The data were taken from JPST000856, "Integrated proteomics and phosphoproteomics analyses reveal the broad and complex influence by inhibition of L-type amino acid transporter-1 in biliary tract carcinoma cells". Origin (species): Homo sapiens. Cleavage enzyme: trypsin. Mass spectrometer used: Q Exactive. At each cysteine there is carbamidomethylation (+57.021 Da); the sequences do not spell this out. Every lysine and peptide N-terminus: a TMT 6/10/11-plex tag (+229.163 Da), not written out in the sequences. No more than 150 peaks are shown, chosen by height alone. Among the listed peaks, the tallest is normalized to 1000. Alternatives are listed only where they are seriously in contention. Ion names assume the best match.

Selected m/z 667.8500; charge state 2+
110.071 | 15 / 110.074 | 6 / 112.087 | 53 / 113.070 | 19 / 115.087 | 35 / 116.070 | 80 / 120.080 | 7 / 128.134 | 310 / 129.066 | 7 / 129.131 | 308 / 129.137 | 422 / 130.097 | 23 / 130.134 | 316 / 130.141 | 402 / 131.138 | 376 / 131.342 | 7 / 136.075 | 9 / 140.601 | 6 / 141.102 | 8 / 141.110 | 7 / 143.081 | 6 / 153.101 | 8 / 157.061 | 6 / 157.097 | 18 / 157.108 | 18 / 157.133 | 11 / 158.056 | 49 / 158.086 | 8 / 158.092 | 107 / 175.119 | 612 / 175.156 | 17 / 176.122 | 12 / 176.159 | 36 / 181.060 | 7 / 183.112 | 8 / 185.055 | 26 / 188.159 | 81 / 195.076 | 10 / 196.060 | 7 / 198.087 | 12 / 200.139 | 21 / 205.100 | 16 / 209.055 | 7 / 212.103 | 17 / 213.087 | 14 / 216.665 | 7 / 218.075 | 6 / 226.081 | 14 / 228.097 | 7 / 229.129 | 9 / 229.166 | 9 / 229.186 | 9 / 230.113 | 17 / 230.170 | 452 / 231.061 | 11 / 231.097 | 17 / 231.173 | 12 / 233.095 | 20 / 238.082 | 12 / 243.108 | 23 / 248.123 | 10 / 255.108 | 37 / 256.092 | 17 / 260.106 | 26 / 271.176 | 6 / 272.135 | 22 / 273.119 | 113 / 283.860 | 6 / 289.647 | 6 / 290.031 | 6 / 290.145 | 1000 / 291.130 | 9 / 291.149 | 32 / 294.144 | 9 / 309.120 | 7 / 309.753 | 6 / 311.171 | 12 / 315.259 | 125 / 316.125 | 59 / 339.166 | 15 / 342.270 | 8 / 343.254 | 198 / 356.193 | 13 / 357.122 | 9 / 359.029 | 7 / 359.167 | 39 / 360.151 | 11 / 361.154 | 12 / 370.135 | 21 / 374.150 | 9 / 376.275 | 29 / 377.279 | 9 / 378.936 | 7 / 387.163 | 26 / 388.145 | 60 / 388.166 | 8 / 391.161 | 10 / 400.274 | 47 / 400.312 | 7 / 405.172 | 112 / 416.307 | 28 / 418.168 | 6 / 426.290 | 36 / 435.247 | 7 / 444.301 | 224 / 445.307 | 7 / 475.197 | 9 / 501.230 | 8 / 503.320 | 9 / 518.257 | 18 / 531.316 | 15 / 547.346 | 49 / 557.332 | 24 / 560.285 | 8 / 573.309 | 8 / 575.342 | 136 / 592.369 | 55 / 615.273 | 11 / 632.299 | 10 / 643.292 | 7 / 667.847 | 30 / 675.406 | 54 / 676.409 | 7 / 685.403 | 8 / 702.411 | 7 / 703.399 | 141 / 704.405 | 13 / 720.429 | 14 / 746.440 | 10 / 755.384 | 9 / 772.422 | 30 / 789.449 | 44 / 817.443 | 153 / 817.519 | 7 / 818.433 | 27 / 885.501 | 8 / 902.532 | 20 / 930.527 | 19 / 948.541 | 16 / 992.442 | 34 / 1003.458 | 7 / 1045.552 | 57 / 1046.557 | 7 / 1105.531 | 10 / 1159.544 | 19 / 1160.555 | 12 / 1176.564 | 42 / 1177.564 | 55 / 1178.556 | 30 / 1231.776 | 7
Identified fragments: y1 = 175.119; y2 = 290.145; y3 = 405.172; y4 = 518.257; y5 = 632.299; y8 = 992.442; b1 = 343.254; b2 = 444.301; b3 = 575.342; b4 = 703.399; b5 = 817.443; b6 = 930.527; b7 = 1045.552; y1-H2O = 157.108; y1-NH3 = 158.092; y2-H2O = 272.135; y2-NH3 = 273.119; y3-H2O = 387.163; y3-NH3 = 388.145; y4-NH3 = 501.230; y5-NH3 = 615.273; b2-H2O = 426.290; b3-H2O = 557.332; a1 = 315.259; a2 = 416.307; a3 = 547.346; a4 = 675.406; a5 = 789.449; a6 = 902.532; parent(2+) = 667.847; internal-TM-CO = 205.100; internal-N(+0.98)D = 231.061; internal-TM = 233.095; internal-QN = 243.108; internal-MQ = 260.106; internal-QNL = 356.193; internal-TMQ = 361.154; internal-MQN = 374.150; internal-TMQN = 475.197; imm. R-NH3 = 112.087; intact tag = 230.170; reporter = 128.134; reporter = 129.131; reporter = 129.137; reporter = 130.134; reporter = 130.141; reporter = 131.138; y1+i = 176.122; intact tag+i = 231.173; y2+i = 291.149; y3-H2O+i = 388.166; b2+i = 445.307; a4+i = 676.409; b4+i = 704.405; b7+i = 1046.557
ID: LTMQNLN(+0.98)DR - likely, 80% / ITMQNLN(+0.98)DR - long shot, 20%
I/L variants: identical fragment masses.
Precursor neutral mass: 1333.685 Da